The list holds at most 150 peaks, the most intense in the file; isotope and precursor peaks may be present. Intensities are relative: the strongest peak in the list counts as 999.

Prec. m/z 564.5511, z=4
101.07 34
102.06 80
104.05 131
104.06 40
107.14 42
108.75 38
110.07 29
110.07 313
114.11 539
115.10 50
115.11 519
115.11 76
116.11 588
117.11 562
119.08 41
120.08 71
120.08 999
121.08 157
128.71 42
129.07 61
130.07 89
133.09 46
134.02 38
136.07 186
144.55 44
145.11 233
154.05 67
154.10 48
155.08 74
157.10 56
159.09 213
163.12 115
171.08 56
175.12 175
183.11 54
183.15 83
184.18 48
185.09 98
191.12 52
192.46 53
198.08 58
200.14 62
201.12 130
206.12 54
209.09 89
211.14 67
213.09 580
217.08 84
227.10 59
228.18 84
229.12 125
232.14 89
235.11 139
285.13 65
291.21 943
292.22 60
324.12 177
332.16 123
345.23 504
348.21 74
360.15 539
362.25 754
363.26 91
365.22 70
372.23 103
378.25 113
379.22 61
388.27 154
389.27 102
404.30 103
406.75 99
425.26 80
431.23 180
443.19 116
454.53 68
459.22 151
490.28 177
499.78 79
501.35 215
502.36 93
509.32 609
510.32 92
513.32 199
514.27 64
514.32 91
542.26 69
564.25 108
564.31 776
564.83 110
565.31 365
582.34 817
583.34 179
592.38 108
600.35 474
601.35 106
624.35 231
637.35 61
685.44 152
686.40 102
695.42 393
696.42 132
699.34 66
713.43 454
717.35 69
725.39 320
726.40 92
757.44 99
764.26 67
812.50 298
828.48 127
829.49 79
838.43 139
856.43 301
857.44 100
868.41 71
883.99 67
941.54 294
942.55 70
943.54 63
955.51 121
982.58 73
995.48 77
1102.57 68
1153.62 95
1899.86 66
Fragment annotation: 291.21 y1+; 362.25 y2+; 509.32 y3+; 624.35 y4+; 725.39 y5+; 856.43 y6+; 955.51 y7+; 1102.57 y8+; 232.14 b1+; 345.23 b2+; 513.32 b4+; 600.35 b5+; 713.43 b6+; 812.50 b7+; 941.54 b8+; 1153.62 b10+; 838.43 y6-H2O+; 582.34 b5-H2O+; 695.42 b6-H2O+; 685.44 a6+; 183.11 internal SL-H2O; 183.15 internal LP-CO; 185.09 internal PD-CO; 201.12 internal SL; 209.09 internal EP-H2O; 211.14 internal LP; 213.09 internal PD; 217.08 internal TD; 227.10 internal EP; 229.12 internal VE; 360.15 internal PDF; 459.22 internal PDFV; 102.06 imm(E); 104.05 imm(M); 120.08 imm(F); 145.11 cleaved tag; 114.11 reporter ion; 115.10 reporter ion; 115.11 reporter ion; 115.11 reporter ion; 116.11 reporter ion; 117.11 reporter ion; 121.08 imm(F) 13C; 292.22 y1+ 13C; 363.26 y2+ 13C; 510.32 y3+ 13C; 514.32 b4+ 13C; 583.34 b5-H2O+ 13C; 601.35 b5+ 13C; 696.42 b6-H2O+ 13C; 726.40 y5+ 13C; 857.44 y6+ 13C; 942.55 b8+ 13C
Candidate peptides:
#1 [iTRAQ4plex]-SLPASLVEPDFVMTDFAK[iTRAQ4plex]	0.99
Mods: an iTRAQ 4-plex tag on the N-terminus and an iTRAQ 4-plex tag on K18 | Elemental formula: C98[13C]6H163N21[15N]2O30S | Theoretical neutral mass: 2254.1799 Da | Cleavages seen: 15 of 17 | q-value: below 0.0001 | Precursor neutral mass: 2254.175 Da | Order not fixed by the main ion series: P3-A4, P9-D10

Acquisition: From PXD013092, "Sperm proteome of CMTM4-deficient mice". The sample was sourced from Mus musculus. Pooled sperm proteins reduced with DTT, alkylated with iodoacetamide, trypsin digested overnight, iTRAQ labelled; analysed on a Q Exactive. Experimental condition: material: sperm; itraq mix: Cmtm4 knockout and wild type. The protease used was trypsin. Recorded on Q Exactive.